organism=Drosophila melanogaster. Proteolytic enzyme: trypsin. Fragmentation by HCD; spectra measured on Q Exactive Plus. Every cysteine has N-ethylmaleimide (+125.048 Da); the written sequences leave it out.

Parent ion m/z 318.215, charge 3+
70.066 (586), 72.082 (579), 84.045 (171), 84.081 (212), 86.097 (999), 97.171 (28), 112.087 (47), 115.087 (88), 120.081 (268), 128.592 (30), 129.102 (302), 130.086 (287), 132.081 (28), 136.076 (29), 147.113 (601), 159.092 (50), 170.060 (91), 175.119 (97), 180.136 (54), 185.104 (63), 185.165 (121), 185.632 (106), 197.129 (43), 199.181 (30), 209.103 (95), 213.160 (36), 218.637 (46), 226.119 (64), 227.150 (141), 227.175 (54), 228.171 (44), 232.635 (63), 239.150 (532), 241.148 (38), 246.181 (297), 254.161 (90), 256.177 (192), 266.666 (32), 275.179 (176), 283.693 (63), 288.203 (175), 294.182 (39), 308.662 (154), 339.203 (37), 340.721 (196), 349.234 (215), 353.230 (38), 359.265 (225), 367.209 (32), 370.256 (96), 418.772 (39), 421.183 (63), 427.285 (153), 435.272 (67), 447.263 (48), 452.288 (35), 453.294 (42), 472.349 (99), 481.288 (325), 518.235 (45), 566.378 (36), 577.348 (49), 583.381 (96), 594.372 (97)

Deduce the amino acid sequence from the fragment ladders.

With m/z 318.215 and charge 3+, the precursor has a neutral mass of 951.623 Da.

Beginning at water plus a proton (19.018), read the y ions from the C-terminus:
y1 147.113: +128.095 = K
y2 246.181: +99.068 = V
y3 359.265: +113.084 = L/I
y4 472.349: +113.084 = L/I
Gap from the last y ion to MH+: 480.28 = an unread stretch

The b series goes from the N-terminus, and its starting value is a proton (1.007):
b2 256.177: +255.170 = a gap that fits R + V (order open)
b3 353.230: +97.053 = P
b4 481.288: +128.058 = Q
b5 594.372: +113.084 = L/I
Last b ion to whole peptide (MH+, less water): 340.25 = an unread stretch

The steps fix {255.170}PQLLVK, where a mass stands for residues that they leave open. Each L may be isoleucine.

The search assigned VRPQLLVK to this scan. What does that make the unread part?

VR weighs 255.170, for the gap of 255.170.
Calculated mass 951.623 Da; observed 951.623 Da.

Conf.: very strong
Peak assignments: 147.113: y_1, 246.181: y_2, 359.265: y_3, 180.136: y_3(2+), 472.349: y_4, 349.234: y_6(2+), 427.285: y_7(2+), 256.177: b_2, 128.592: b_2(2+), 353.230: b_3, 481.288: b_4, 241.148: b_4(2+), 594.372: b_5, 129.102: y_1-18, 130.086: y_1-17, 228.171: y_2-18, 583.381: y_5-17, 340.721: y_6-17(2+), 418.772: y_7-17(2+), 239.150: b_2-17, 120.081: b_2-17(2+), 232.635: b_4-17(2+), 577.348: b_5-17, 453.294: a_4, 566.378: a_5, 185.165: LV-28 internal, 199.181: LL-28 internal, 213.160: LV internal, 226.119: PQ internal, 227.175: LL internal, 254.161: RP internal, 339.203: PQL internal, 452.288: PQLL internal, 70.066: Imm-P, 72.082: Imm-V, 84.045: Imm-Q-17, 84.081: Imm-K-17, 86.097: Imm-L/I, 112.087: Imm-R-17